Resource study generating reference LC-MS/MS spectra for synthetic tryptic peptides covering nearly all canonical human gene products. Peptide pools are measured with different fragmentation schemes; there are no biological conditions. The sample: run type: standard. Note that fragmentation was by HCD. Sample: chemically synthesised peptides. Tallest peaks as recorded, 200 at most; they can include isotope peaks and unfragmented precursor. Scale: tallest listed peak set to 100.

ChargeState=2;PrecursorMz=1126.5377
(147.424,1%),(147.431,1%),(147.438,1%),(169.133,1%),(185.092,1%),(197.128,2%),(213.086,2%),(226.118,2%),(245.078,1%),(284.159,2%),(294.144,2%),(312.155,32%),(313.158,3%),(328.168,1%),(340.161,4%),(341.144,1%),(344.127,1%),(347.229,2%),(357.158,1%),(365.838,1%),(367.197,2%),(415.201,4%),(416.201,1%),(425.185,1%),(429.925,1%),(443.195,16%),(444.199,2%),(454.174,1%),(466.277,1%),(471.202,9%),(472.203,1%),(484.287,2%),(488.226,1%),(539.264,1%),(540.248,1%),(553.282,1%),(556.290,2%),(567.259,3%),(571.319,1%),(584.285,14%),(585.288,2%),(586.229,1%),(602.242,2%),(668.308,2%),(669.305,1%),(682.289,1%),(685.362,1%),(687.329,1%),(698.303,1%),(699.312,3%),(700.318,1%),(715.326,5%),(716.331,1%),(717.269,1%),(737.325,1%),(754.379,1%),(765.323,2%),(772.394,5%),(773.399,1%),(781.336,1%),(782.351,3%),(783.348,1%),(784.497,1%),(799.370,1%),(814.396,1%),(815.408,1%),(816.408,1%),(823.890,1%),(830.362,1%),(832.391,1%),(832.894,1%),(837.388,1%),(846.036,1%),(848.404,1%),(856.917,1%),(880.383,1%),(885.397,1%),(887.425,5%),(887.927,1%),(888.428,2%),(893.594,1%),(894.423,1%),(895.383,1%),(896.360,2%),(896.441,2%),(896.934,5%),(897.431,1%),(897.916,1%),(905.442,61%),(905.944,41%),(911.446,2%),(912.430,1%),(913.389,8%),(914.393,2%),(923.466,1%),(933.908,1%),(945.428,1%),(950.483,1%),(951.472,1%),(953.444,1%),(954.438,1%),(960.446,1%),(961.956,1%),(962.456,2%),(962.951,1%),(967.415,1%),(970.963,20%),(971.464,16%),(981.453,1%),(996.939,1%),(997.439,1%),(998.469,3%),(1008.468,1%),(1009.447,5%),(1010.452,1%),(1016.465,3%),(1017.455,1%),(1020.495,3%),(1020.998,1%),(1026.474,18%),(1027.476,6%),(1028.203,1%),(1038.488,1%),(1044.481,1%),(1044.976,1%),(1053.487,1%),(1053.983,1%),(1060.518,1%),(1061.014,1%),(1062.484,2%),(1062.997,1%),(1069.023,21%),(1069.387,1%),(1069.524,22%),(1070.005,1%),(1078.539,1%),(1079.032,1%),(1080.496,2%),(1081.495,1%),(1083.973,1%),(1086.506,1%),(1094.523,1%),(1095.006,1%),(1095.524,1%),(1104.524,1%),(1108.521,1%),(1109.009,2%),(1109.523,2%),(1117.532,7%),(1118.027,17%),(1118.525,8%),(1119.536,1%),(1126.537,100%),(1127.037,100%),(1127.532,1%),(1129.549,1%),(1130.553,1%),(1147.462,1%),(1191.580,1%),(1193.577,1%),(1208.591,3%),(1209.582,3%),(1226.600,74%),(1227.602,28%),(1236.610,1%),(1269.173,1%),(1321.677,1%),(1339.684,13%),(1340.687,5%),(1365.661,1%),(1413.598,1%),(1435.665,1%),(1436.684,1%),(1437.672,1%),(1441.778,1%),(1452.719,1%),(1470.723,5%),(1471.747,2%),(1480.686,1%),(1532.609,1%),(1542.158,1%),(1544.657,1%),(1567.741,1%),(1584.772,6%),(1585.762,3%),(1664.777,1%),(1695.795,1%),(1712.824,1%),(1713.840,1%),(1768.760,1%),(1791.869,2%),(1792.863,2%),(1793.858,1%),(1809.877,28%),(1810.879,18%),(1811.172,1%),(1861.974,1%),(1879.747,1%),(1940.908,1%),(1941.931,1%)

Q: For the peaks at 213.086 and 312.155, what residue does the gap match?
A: The peaks are 99.069 apart, matching valine (V) with residue mass 99.068.

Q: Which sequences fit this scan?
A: DPVMPQNMIPLEDSNSHSLK (99%)

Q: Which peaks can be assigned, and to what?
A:
169.133 → int(PV-CO)
185.092 → a2
197.128 → int(PV)
213.086 → b2
226.118 → int(PQ)
245.078 → int(ED)
284.159 → a3
294.144 → b3-H2O
312.155 → b3
313.158 → b3 iso1
328.168 → int(PVM)
340.161 → int(PQN)
347.229 → y3
357.158 → int(MPQ)
415.201 → a4
416.201 → a4 iso1
425.185 → b4-H2O
443.195 → b4
444.199 → b4 iso1
466.277 → y4-H2O
471.202 → int(MPQN)
472.203 → int(MPQN) iso1
484.287 → y4
540.248 → b5
553.282 → int(PVMPQ)
571.319 → y5
584.285 → int(PQNMI)
585.288 → int(PQNMI) iso1
668.308 → b6
669.305 → b6 iso1
685.362 → y6
754.379 → y7-H2O
765.323 → b7-NH3
772.394 → y7
773.399 → y7 iso1
782.351 → b7
783.348 → b7 iso1
848.404 → y15-NH3++
856.917 → y15++
885.397 → a8
887.425 → y8
888.428 → y8 iso1
895.383 → b8-H2O
896.360 → b8-NH3
896.441 → y16-H2O++
896.934 → y16-NH3++
897.431 → y16-NH3++ iso1
905.442 → y16++
905.944 → y16++ iso1
913.389 → b8
914.393 → b8 iso1
961.956 → y17-H2O++
962.456 → y17-H2O++ iso1
962.951 → y17-H2O++ iso2
970.963 → y17++
971.464 → y17++ iso1
996.939 → b18++
997.439 → b18++ iso1
1008.468 → b9-H2O
1009.447 → b9-NH3
1010.452 → b9-NH3 iso1
1016.465 → y9
1020.495 → y18++
1020.998 → y18++ iso1
1026.474 → b9
1027.476 → b9 iso1
1044.481 → b19-H2O++
1044.976 → b19-H2O++ iso1
1053.487 → b19++
1053.983 → b19++ iso1
1060.518 → y19-NH3++
1061.014 → y19-NH3++ iso1
1069.023 → y19++
1069.524 → y19++ iso1
1117.532 → p-H2O++
1118.027 → p-NH3++
1118.525 → p-NH3++ iso1
1126.537 → p++
1127.037 → p++ iso1
1127.532 → p++ iso2
1129.549 → y10
1130.553 → y10 iso1
1208.591 → y11-H2O
1209.582 → y11-NH3
1226.600 → y11
1227.602 → y11 iso1
1236.610 → b11
1321.677 → y12-H2O
1339.684 → y12
1340.687 → y12 iso1
1365.661 → b12
1452.719 → y13-H2O
1470.723 → y13
1480.686 → b13
1584.772 → y14
1695.795 → y15-NH3
1712.824 → y15
1713.840 → y15 iso1
1791.869 → y16-H2O
1792.863 → y16-NH3
1793.858 → y16-NH3 iso1
1809.877 → y16
1810.879 → y16 iso1
1940.908 → y17

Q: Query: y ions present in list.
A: y3, y4, y5, y6, y7, y8, y9, y10, y11, y12, y13, y14, y15, y16, y17, y18 and y19.